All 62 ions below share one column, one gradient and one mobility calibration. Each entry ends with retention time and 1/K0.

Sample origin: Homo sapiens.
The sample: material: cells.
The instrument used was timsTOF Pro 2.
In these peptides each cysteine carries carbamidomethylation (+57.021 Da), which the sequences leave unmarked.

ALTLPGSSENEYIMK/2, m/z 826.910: 81.8 min, 1/K0 1.026
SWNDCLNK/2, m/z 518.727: 45.5 min, 1/K0 0.808
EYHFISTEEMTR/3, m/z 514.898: 62.5 min, 1/K0 0.765
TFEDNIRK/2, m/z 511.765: 34.6 min, 1/K0 0.816
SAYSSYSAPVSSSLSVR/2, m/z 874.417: 69.8 min, 1/K0 1.046
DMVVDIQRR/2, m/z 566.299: 48.7 min, 1/K0 0.871
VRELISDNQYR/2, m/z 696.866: 44.8 min, 1/K0 0.942
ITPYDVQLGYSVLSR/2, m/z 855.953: 95.1 min, 1/K0 1.051
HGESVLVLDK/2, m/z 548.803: 46.2 min, 1/K0 0.848
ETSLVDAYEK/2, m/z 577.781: 53.5 min, 1/K0 0.883
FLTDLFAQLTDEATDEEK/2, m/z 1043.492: 111.7 min, 1/K0 1.146
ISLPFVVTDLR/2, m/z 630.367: 101.6 min, 1/K0 0.941
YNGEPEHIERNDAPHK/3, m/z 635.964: 17.0 min, 1/K0 0.836
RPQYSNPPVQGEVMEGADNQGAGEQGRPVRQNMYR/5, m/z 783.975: 58.3 min, 1/K0 0.949
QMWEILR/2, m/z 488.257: 79.6 min, 1/K0 0.824
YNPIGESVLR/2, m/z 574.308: 66.3 min, 1/K0 0.864
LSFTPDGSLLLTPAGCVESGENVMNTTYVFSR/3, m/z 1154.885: 110.2 min, 1/K0 1.082
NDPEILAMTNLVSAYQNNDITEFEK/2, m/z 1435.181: 109.9 min, 1/K0 1.341
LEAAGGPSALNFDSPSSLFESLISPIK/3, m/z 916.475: 116.2 min, 1/K0 1.027
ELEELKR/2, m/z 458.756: 14.3 min, 1/K0 0.776
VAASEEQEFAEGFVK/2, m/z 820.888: 79.8 min, 1/K0 0.976
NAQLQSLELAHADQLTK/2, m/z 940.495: 70.7 min, 1/K0 1.137
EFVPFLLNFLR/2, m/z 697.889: 116.2 min, 1/K0 0.969
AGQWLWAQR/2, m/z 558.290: 72.4 min, 1/K0 0.837
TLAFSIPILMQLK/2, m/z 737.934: 111.5 min, 1/K0 0.989
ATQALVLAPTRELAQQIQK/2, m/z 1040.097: 82.5 min, 1/K0 1.271
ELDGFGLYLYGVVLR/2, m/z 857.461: 112.4 min, 1/K0 1.072
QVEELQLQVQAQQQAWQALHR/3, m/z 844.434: 90.7 min, 1/K0 1.026
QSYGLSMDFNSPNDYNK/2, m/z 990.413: 81.1 min, 1/K0 1.102
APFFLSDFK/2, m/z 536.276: 93.5 min, 1/K0 0.846
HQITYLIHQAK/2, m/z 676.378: 41.9 min, 1/K0 0.975
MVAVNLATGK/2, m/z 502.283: 53.9 min, 1/K0 0.811
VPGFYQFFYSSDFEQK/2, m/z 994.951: 105.1 min, 1/K0 1.143
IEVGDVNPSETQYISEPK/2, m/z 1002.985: 77.5 min, 1/K0 1.142
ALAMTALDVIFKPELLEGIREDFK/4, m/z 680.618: 113.1 min, 1/K0 0.919
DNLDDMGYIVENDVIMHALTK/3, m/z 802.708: 109.6 min, 1/K0 0.918
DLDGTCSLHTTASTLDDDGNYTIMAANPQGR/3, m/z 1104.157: 88.5 min, 1/K0 1.060
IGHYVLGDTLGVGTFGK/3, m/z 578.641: 85.9 min, 1/K0 0.808
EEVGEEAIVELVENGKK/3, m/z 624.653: 90.1 min, 1/K0 0.902
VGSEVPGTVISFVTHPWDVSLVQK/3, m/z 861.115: 109.3 min, 1/K0 0.953
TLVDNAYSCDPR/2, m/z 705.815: 53.2 min, 1/K0 0.959
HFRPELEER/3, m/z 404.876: 37.1 min, 1/K0 0.739
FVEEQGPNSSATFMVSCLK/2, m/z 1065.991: 86.7 min, 1/K0 1.148
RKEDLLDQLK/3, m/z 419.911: 50.5 min, 1/K0 0.714
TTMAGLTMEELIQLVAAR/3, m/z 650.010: 116.4 min, 1/K0 0.876
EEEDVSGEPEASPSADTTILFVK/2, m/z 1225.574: 90.1 min, 1/K0 1.226
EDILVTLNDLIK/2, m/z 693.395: 108.7 min, 1/K0 0.961
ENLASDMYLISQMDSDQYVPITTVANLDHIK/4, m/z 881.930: 110.9 min, 1/K0 1.071
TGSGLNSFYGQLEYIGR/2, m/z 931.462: 95.9 min, 1/K0 1.098
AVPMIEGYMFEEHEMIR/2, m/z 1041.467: 95.4 min, 1/K0 1.205
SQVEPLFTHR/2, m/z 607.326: 46.9 min, 1/K0 0.908
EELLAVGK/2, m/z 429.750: 51.1 min, 1/K0 0.764
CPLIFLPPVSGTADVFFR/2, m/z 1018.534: 112.5 min, 1/K0 1.148
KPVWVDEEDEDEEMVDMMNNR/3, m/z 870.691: 92.7 min, 1/K0 0.928
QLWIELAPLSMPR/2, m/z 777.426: 106.5 min, 1/K0 0.993
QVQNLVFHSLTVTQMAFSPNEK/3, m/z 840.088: 96.7 min, 1/K0 1.029
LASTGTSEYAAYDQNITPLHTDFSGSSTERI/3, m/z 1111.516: 89.5 min, 1/K0 1.054
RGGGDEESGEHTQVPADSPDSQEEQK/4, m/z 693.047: 36.4 min, 1/K0 0.920
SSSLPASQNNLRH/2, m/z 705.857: 34.6 min, 1/K0 0.964
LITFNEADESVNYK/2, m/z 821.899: 76.3 min, 1/K0 1.012
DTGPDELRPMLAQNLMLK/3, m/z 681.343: 94.7 min, 1/K0 0.830
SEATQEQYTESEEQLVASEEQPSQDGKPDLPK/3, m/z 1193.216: 78.0 min, 1/K0 1.057